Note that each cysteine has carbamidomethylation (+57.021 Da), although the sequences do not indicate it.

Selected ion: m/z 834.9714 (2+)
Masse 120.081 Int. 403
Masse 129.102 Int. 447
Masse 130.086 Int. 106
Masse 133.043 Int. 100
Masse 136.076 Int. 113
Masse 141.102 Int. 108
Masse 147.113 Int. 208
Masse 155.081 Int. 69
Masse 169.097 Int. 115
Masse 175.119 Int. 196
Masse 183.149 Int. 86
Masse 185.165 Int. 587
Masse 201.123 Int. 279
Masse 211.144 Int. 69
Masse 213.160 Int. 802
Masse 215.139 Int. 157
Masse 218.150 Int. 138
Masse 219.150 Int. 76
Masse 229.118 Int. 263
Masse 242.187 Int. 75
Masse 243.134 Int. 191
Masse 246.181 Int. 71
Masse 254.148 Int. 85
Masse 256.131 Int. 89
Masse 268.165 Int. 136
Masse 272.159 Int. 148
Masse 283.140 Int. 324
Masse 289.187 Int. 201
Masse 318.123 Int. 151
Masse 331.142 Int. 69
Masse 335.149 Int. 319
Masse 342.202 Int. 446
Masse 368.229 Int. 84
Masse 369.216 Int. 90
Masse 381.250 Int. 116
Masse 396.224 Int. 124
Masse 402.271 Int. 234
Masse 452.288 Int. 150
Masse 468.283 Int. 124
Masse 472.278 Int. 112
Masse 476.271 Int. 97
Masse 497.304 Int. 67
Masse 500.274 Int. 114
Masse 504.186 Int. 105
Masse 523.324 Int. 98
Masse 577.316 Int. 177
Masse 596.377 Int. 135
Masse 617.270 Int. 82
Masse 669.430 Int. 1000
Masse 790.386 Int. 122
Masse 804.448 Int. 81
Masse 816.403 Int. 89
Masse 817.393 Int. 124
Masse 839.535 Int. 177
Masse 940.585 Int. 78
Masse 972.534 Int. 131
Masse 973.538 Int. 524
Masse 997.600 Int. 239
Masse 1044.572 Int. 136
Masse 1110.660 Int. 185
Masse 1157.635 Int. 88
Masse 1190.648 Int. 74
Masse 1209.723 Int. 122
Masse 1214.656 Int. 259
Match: VLELGCGTGLPGILAAK
Confidence in the match: 99%
Mods: only the fixed ones
Calculated monoisotopic mass: 1667.9280 Da
Intensity explained: 57%
Bond coverage: 12 of 16
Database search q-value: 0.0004
Observed mass: 1667.928 Da
Peak assignments: 147.113 y(1) | 218.150 y(2) | 289.187 y(3) | 402.271 y(4) | 669.430 y(7) | 839.535 y(9) | 940.585 y(10) | 997.600 y(11) | 1157.635 y(12) | 1214.656 y(13) | 213.160 b(2) | 342.202 b(3) | 129.102 y(1)-H2O | 130.086 y(1)-NH3 | 201.123 y(2)-NH3 | 272.159 y(3)-NH3 | 185.165 a(2) | 155.081 int PG | 183.149 int LP-CO | 211.144 int LP | 215.139 int LE-CO | 243.134 int LE | 268.165 int GLP | 331.142 int LGC | 369.216 int TGLP | 381.250 int LPGI | 452.288 int PGILA | 523.324 int PGILAA | 133.043 immonium C(cam)

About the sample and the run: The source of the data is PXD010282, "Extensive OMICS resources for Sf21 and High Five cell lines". Species listed for the study: Spodoptera frugiperda and Trichoplusia ni. Conditions of this sample: strain: Sf21; material: cells; extract: tryptic peptides, high pH reversed-phase prefractionated; method: MaxQuant Andromeda peak list, HCD FTMS. For digestion, trypsin was used. Peaks come from MaxQuant's processed lists, in which most multiply charged fragments are given as 1+.